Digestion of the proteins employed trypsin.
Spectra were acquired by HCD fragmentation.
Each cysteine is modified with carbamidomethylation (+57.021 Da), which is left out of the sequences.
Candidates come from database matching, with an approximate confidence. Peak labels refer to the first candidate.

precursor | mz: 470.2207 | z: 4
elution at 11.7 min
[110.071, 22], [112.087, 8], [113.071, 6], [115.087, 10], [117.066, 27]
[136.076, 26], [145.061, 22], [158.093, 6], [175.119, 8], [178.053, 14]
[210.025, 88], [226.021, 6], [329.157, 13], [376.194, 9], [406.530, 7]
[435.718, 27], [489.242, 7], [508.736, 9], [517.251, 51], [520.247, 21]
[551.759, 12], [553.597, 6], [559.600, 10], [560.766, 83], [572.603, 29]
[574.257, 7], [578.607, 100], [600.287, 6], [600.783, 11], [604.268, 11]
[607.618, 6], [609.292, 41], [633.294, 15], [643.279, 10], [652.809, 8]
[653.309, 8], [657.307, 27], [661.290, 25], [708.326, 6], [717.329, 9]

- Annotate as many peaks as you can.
  y1+ +R at 175.119, y4+ +GSG at 376.194, y6+ +GS at 520.247, y7+ +H at 657.307, y7++ at 329.157, y9++ +GR at 435.718, y10++ +Y at 517.251, y11++ +S at 560.766, y12++ +P at 609.292, y12+++ at 406.530, y13++ +S at 652.809, y14++ +Q[+0.9840] at 717.329, y16+++ +SR at 559.600, y17+++ +G at 578.607, y18+++ +S at 607.618, b2+ +GS at 145.061, b6+ at 574.257, b7+ +S at 661.290, b14++ at 708.326, y1-NH3+ at 158.093, y10-NH3++ at 508.736, y11-H2O++ at 551.759, y12-H2O++ at 600.287, y12-NH3++ at 600.783, b7-H2O+ at 643.279, a2+ at 117.066, a7+ at 633.294, H immonium at 110.071, R-NH3 immonium at 112.087, Y immonium at 136.076, y13++ isotope at 653.309

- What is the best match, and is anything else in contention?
  GSGSRQ[+0.9840]SPSYGRHGSGSGR (98%)

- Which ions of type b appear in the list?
  b2, b6, b7 and b14.